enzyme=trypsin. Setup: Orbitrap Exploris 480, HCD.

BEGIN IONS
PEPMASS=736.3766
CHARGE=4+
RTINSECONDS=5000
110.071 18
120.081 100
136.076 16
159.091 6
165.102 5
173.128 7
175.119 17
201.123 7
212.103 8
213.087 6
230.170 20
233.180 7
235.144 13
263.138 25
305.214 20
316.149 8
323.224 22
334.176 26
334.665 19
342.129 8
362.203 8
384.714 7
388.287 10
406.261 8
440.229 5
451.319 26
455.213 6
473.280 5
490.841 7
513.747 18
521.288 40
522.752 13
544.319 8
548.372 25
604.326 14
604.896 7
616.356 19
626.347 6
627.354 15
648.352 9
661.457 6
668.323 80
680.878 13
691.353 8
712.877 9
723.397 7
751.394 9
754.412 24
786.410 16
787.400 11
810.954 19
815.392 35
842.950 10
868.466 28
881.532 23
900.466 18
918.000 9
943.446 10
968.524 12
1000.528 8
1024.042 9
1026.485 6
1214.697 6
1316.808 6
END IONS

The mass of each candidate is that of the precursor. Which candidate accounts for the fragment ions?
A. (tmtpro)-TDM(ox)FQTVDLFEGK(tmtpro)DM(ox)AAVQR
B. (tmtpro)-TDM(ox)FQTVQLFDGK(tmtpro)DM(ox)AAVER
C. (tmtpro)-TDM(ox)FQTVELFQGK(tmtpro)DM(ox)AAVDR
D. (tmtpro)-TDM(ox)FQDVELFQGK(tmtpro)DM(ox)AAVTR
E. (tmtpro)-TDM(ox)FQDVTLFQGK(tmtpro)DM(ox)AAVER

Candidate A.

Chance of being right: 99%
Fragment assignments: 175.119 [y1], 473.280 [y4], 544.319 [y5], 691.353 [y6], 648.352 [y9²⁺], 712.877 [y10²⁺], 786.410 [y11²⁺], 842.950 [y12²⁺], 900.466 [y13²⁺], 1000.528 [y15²⁺], 406.261 [b1], 521.288 [b2], 668.323 [b3], 815.392 [b4], 943.446 [b5], 627.354 [y6-CH4SO], 616.356 [y9-CH4SO²⁺], 680.878 [y10-CH4SO²⁺], 754.412 [y11-CH4SO²⁺], 810.954 [y12-CH4SO²⁺], 868.466 [y13-CH4SO²⁺], 968.524 [y15-CH4SO²⁺], 604.326 [b3-CH4SO], 751.394 [b4-CH4SO], 1026.485 [b6-H2O], 787.400 [a4], 316.149 [internal TVD], 120.081 [Imm-F], 305.214 [intact tag]